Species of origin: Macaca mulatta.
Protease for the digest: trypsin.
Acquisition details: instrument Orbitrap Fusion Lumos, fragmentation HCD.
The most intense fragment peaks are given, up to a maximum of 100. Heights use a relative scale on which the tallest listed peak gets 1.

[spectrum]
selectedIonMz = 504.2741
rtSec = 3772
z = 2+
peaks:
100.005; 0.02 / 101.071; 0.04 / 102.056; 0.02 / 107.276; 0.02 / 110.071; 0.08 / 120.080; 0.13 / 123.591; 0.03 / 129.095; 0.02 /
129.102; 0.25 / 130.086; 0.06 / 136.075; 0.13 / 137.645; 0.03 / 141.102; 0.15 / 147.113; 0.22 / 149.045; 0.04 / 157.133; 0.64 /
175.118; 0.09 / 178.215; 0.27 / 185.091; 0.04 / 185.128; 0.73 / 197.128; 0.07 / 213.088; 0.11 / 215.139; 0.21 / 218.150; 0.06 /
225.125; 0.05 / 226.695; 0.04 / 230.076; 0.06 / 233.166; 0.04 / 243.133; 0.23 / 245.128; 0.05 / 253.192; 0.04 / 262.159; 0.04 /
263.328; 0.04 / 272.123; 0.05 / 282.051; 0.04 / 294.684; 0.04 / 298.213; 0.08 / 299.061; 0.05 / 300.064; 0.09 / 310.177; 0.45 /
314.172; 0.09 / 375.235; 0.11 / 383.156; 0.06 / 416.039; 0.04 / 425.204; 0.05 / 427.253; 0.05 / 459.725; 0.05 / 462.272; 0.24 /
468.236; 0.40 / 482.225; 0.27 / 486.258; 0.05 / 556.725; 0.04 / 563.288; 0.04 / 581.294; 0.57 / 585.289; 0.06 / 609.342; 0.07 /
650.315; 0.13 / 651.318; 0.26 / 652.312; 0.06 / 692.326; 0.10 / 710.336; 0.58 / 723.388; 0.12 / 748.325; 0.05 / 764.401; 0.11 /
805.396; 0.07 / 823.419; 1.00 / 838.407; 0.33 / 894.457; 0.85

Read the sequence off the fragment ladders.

Precursor m/z 504.2741 at 2+ works out to 1006.534 Da neutral mass.

y ladder as read from the C-terminus, with water plus a proton (19.018) as the base:
y1 147.113: +128.095 = K
y2 310.177: +163.064 = Y
y3 425.204: +115.027 = D
y4 482.225: +57.021 = G
y5 581.294: +99.069 = V
y6 710.336: +129.042 = E
y7 823.419: +113.083 = L/I
y8 894.457: +71.038 = A
How far from the last y ion to MH+? 113.08 = L/I

b-ion ladder, read starting at the N-terminus, from a single proton (1.007):
b2 185.128: +184.121 = a gap, perhaps A + L/I
b3 298.213: +113.085 = L/I
b4 427.253: +129.040 = E

The assignment is IALEVGDYK, and calculation gives its mass as 1006.534 Da. These steps cannot tell L from I.

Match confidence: 99%
Fragment assignments:
y7	823.42
y8	894.46
b2	185.13
a2	157.13
y6	710.34
y5	581.29
y2	310.18
y4	482.23
y1-18	129.10
int. LE	243.13
y1	147.11
int. LE-28	215.14
Y immonium	136.08
y6-18	692.33
int. ALE	314.17
b3	298.21
y1-17	130.09
int. LE-18	225.13
int. VGD	272.12
b4	427.25
y3	425.20
y5-18	563.29
E immonium	102.06